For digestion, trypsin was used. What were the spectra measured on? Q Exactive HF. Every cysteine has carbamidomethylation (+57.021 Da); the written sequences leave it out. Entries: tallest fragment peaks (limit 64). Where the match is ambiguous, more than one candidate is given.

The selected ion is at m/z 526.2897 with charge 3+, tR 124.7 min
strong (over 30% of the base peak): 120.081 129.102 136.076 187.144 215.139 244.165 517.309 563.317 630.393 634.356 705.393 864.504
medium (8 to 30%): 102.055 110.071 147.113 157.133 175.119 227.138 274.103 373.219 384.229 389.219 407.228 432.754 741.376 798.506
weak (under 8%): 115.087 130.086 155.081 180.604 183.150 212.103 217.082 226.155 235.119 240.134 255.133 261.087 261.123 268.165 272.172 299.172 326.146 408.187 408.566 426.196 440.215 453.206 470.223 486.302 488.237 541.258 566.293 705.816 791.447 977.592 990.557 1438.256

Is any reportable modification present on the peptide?
No.

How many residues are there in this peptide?
16 amino acid residues.

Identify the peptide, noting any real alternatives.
{"TLSEGVATLAAGVYPK": 0.99}

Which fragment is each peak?
102.055,imm(E)
129.102,y1-H2O
130.086,y1-NH3
136.076,imm(Y)
147.113,y1
187.144,a2
215.139,b2
217.082,int SE
226.155,y2-H2O
227.138,y2-NH3
244.165,y2
261.123,int YP
274.103,int SEG
299.172,int AAGV
389.219,y3-H2O
407.228,y3
470.223,b5-H2O
488.237,b5
563.317,y5
634.356,y6
705.393,y7
741.376,b8-H2O
990.557,y10